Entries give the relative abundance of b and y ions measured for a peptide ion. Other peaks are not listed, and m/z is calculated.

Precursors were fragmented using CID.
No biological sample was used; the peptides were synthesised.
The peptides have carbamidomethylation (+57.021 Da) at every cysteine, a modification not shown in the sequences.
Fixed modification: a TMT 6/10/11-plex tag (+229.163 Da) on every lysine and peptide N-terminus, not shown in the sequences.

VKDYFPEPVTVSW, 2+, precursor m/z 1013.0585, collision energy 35
604.858 4 b6^2
669.379 51 b7^2
686.497 4 b2
688.366 18 y6
717.905 22 b8^2
767.440 100 b9^2
801.523 51 b3
817.963 80 b10^2
867.498 57 b11^2
911.014 80 b12^2
914.462 20 y8
964.587 20 b4
1061.530 4 y9
1111.655 78 b5
1208.708 4 b6
1224.594 10 y10
1337.751 69 b7
1339.620 2 y11
1533.872 14 b9
1634.919 2 b10

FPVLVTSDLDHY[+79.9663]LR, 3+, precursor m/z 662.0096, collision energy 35
288.203 7 y2
334.649 34 y4^2
377.239 41 b1
392.163 10 y5^2
448.705 35 y6^2
474.291 8 b2
506.218 24 y7^2
531.233 41 y3
549.734 45 y8^2
573.360 57 b3
600.258 46 y9^2
649.792 100 y10^2
668.292 30 y4
686.444 91 b4
706.334 10 y11^2
727.398 12 b11^2
755.869 34 y12^2
783.319 50 y5
785.512 60 b5
804.395 26 y13^2
848.913 19 b12^2
886.560 16 b6
896.403 18 y6
905.455 27 b13^2
973.592 5 b7
1011.430 18 y7
1088.619 22 b8
1098.462 20 y8
1199.509 15 y9
1201.703 6 b9
1298.578 4 y10
1316.730 7 b10
1411.662 1 y11

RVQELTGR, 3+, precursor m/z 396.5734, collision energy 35
167.098 1 y3^2
175.119 22 y1
193.639 16 b1^2
223.640 4 y4^2
232.140 20 y2
243.174 4 b2^2
307.203 12 b3^2
333.188 84 y3
352.190 6 y6^2
371.724 55 b4^2
386.271 7 b1
401.725 3 y7^2
428.266 28 b5^2
446.272 74 y4
478.790 51 b6^2
485.340 36 b2
507.301 100 b7^2
575.315 35 y5
613.398 1 b3
703.373 4 y6
802.442 6 y7

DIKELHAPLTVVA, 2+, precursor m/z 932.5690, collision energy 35
345.197 10 b1
458.281 4 b2
460.782 1 y9^2
597.866 41 b6^2
599.376 13 y6
633.385 86 b7^2
670.413 4 y7
681.911 11 b8^2
703.932 1 y11^2
738.453 51 b9^2
760.474 5 y12^2
788.977 33 b10^2
807.472 9 y8
815.539 19 b3
838.511 55 b11^2
888.045 100 b12^2
920.556 3 y9
944.582 13 b4
1049.599 2 y10
1057.666 16 b5
1194.725 33 b6
1265.762 61 b7
1406.857 1 y11
1519.941 4 y12

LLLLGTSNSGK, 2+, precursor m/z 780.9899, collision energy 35
343.254 29 b1
376.276 4 y1
433.297 8 y2
456.338 46 b2
520.329 11 y3
569.422 73 b3
634.372 13 y4
682.506 67 b4
721.404 22 y5
739.528 20 b5
822.452 21 y6
840.576 13 b6
879.473 100 y7
927.608 7 b7
992.557 56 y8
1041.651 6 b8
1105.641 35 y9
1128.683 5 b9
1185.704 3 b10
1218.725 24 y10

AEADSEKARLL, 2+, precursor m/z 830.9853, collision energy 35
301.207 5 b1
401.287 3 y3
415.295 3 y5^2
430.250 16 b2
472.324 3 y4
501.287 5 b3
523.332 34 y7^2
580.845 3 y8^2
595.327 3 b7^2
616.314 100 b4
630.845 3 b8^2
680.885 4 y10^2
703.346 5 b5
708.896 42 b9^2
765.438 28 b10^2
958.625 3 y6
1045.657 72 y7
1160.684 6 y8
1189.646 3 b7
1231.721 11 y9
1260.684 3 b8
1360.763 6 y10

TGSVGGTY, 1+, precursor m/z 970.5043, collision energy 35
331.218 11 b1
388.239 13 b2
475.271 60 b3
496.240 1 y5
574.340 60 b4
631.361 45 b5
640.294 2 y7
688.383 47 b6
789.430 100 b7

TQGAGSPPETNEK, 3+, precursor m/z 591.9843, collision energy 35
360.708 4 y4^2
376.276 17 y1
425.229 2 y5^2
459.276 2 b2
473.756 3 y6^2
505.318 11 y2
516.298 2 b3
522.282 100 y7^2
565.798 4 y8^2
619.361 9 y3
644.357 3 b5
720.409 5 y4
731.389 63 b6
946.504 6 y6
1043.557 1 y7
1054.537 2 b9

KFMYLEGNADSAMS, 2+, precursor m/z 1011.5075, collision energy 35
587.428 5 b1
664.378 4 b7^2
721.399 14 b8^2
734.497 5 b2
756.918 22 b9^2
814.431 100 b10^2
857.947 56 b11^2
865.537 9 b3
881.331 2 y9
893.466 57 b12^2
958.986 72 b13^2
994.415 2 y10
1028.600 7 b4
1141.684 11 b5
1270.727 15 b6
1327.748 4 b7
1441.791 4 b8
1512.828 2 b9
1627.855 2 b10

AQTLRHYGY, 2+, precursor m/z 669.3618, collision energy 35
239.103 4 y2
301.207 64 b1
400.253 40 b5^2
402.166 13 y3
429.266 28 b2
455.233 15 y7^2
468.782 45 b6^2
519.262 4 y8^2
530.314 33 b3
539.225 58 y4
550.314 89 b7^2
578.825 100 b8^2
643.398 38 b4
695.326 21 y5
799.499 78 b5
808.410 20 y6
909.458 32 y7
936.558 17 b6
1037.516 54 y8
1156.642 2 b8

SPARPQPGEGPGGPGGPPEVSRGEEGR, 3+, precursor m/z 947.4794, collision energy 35
317.202 9 b1
361.183 14 y3
433.756 6 b6^2
445.228 14 y8^2
482.282 6 b7^2
485.292 6 b3
547.247 14 y5
558.276 9 y10^2
575.314 29 b9^2
603.825 9 b10^2
606.802 17 y11^2
635.313 3 y12^2
641.393 20 b4
652.351 3 b11^2
663.823 9 y13^2
680.862 9 b12^2
703.348 20 y6
709.373 17 b13^2
712.350 11 y14^2
740.861 11 y15^2
757.899 11 b14^2
769.371 20 y16^2
786.410 11 b15^2
790.380 11 y7
814.921 40 b16^2
817.898 20 y17^2
846.408 100 y18^2
863.447 17 b17^2
866.505 14 b6
889.449 43 y8
910.930 63 y19^2
911.974 100 b18^2
963.557 6 b7
976.495 20 b19^2
987.967 20 y21^2
1018.491 6 y9
1020.579 9 b8
1026.029 14 b20^2
1100.522 29 y23^2
1115.544 11 y10
1147.596 9 b22^2
1149.621 54 b9
1176.106 9 b23^2
1178.573 3 y24^2
1206.643 14 b10
1212.597 3 y11
1214.092 3 y25^2
1240.628 63 b24^2
1262.618 9 y26^2
1305.149 86 b25^2
1333.660 60 b26^2
1360.717 6 b12
1417.739 17 b13
1537.735 3 y16
1628.834 6 b16
1691.810 6 y18
1951.982 6 b19

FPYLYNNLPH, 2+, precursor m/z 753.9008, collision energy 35
253.130 26 y2
366.214 2 y3
377.239 12 b1
474.291 2 b2
480.257 2 y4
594.299 3 y5
637.355 13 b3
870.447 1 y7
913.502 10 b5
1027.545 5 b6
1130.563 13 y9
1141.588 15 b7
1254.672 100 b8
1351.725 2 b9

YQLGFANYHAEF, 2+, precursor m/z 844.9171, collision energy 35
393.234 2 b1
503.225 5 y4
521.292 4 b2
634.376 7 b3
648.804 25 y11^2
662.338 46 b9^2
666.288 3 y5
691.398 8 b4
697.856 69 b10^2
762.378 100 b11^2
780.331 4 y6
909.503 7 b6
998.437 1 y8
1023.546 14 b7
1055.458 3 y9
1168.542 2 y10
1186.609 31 b8
1296.601 3 y11
1323.668 1 b9